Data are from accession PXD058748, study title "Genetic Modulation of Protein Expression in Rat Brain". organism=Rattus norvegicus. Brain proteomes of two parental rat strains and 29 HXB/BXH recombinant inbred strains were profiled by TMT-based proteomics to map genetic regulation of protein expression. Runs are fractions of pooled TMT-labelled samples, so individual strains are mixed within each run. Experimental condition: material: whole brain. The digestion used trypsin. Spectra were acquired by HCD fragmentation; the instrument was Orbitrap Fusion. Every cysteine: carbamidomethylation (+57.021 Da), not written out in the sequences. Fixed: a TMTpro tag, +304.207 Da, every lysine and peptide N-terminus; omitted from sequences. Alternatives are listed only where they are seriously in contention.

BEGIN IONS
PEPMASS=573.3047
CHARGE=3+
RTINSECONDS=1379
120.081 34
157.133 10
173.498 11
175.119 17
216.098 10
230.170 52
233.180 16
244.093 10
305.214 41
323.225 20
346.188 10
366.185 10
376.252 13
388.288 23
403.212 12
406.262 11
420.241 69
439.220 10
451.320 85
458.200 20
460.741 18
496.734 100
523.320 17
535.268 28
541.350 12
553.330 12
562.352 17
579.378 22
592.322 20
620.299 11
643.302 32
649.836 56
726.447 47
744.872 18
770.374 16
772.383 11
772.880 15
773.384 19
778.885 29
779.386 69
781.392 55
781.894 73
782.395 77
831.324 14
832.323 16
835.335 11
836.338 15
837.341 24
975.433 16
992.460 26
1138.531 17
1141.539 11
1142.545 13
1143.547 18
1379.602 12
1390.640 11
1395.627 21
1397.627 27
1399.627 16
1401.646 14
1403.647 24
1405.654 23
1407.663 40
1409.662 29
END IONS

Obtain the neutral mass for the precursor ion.
1716.892 Da, calculated as (m/z − 1.00728) × 3.

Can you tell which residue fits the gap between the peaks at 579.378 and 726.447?
The interval measures 147.069 and matches phenylalanine (F), residue mass 147.068.

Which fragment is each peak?
* 496.734 = b(6)++
* 451.320 = y(1)
* 420.241 = b(1)
* 649.836 = y(8)++
* 726.447 = y(3)
* 305.214 = cleaved tag
* 120.081 = imm F
* 535.268 = b(2)
* 992.460 = b(6)
* 579.378 = y(2)
* 458.200 = int(DRGE)
* 592.322 = y(7)++
* 562.352 = y(2)-NH3
* 975.433 = b(6)-NH3
* 439.220 = b(5)++
* 346.188 = b(3)++
* 366.185 = b(4)-NH3++

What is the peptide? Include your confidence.
DDRGEDFQK
Assignment confidence: 99%

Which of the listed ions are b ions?
b1, b2, b3, b5 and b6.

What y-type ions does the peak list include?
y1, y2, y3, y7 and y8.

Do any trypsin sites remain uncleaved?
1, located after R3.

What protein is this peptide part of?
R3H domain containing 1 (R3hdm1, F1LNT3), residues 244 to 252.